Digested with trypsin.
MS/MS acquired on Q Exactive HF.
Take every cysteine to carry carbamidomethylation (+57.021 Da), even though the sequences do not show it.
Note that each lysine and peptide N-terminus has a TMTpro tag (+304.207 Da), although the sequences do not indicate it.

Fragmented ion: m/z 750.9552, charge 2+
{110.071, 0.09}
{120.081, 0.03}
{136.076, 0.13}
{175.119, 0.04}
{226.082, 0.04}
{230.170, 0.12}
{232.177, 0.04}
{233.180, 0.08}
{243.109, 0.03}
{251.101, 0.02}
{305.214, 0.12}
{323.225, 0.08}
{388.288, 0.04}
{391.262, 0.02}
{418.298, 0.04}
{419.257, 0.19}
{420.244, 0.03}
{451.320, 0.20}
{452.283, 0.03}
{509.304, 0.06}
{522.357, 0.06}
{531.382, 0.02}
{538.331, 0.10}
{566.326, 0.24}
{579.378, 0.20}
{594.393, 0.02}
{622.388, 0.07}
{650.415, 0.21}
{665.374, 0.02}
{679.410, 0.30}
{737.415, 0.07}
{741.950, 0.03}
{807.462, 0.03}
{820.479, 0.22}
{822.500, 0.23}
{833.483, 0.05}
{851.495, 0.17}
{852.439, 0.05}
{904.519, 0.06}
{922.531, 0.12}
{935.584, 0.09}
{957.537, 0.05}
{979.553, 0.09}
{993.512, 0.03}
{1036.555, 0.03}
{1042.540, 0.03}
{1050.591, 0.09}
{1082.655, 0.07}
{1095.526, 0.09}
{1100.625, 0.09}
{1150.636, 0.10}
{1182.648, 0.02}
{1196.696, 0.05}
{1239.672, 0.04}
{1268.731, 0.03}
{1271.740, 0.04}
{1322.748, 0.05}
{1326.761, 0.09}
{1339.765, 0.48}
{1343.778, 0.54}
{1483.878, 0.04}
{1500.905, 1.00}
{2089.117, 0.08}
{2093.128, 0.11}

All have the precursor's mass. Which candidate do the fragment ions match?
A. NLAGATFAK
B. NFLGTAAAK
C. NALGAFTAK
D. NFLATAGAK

D, namely NFLATAGAK. Matched ions (b and y): 6 for A, 10 for B, 6 for C and 14 for D.

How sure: 0.99
Fragment annotation: 451.320: y1 | 522.357: y2 | 579.378: y3 | 650.415: y4 | 822.500: y6 | 935.584: y7 | 1082.655: y8 | 419.257: b1 | 566.326: b2 | 679.410: b3 | 851.495: b5 | 922.531: b6 | 979.553: b7 | 1050.591: b8 | 833.483: b5-18 | 904.519: b6-18 | 391.262: a1 | 538.331: a2 | 741.950: precursor-18^2 | 1500.905: precursor | 120.081: immonium F | 305.214: cleaved tag